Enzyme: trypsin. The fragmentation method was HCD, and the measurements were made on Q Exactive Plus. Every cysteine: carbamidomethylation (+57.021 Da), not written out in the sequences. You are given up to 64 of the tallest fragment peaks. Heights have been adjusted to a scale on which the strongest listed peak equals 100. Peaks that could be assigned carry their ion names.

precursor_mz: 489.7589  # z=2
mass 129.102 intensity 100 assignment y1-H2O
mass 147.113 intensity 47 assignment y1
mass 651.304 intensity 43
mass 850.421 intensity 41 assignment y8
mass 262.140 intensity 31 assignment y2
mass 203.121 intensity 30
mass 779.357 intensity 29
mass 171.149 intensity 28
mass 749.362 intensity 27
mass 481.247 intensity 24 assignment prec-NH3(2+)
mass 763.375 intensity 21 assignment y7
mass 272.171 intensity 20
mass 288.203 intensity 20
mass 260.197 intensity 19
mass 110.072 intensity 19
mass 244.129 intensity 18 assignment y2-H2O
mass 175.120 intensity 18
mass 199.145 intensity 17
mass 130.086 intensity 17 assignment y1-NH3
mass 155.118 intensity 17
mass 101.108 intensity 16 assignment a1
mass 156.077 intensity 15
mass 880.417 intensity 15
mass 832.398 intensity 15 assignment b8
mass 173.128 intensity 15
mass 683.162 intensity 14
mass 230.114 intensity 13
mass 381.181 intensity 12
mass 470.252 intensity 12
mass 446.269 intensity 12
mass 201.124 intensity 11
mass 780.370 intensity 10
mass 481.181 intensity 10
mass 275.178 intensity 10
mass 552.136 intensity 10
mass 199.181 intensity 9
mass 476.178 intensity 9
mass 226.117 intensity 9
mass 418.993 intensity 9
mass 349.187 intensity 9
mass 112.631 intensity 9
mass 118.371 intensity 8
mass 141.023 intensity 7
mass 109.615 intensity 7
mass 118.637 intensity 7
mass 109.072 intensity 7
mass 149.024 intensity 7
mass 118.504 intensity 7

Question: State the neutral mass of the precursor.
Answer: 977.503 Da [(m/z − 1.00728) × 2].

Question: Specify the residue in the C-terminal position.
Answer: Lysine, i.e. K.

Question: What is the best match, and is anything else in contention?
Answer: KSTASEIDK (good)